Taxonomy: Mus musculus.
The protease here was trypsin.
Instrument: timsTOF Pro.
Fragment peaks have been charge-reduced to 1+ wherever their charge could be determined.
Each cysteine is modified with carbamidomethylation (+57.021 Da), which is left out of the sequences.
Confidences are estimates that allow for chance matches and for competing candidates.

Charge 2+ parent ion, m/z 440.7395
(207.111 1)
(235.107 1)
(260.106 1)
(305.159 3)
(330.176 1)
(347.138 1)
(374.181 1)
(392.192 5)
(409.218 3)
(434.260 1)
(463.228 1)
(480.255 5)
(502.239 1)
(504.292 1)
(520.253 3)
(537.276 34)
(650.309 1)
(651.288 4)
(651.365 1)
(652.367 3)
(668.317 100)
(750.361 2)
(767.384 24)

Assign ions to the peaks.
409.218 -> y3+ +SFR, 480.255 -> y4+ +A, 537.276 -> y5+ +G, 668.317 -> y6+ +M, 767.384 -> y7+ +V, 305.159 -> y2-NH3+, 392.192 -> y3-NH3+, 463.228 -> y4-NH3+, 520.253 -> y5-NH3+, 650.309 -> y6-H2O+, 651.288 -> y6-NH3+, 750.361 -> y7-NH3+, 207.111 -> SF-CO internal, 235.107 -> SF internal, 260.106 -> MGA internal, 347.138 -> MGAS internal

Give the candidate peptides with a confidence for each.
IVMGASFR
Conf.: 99%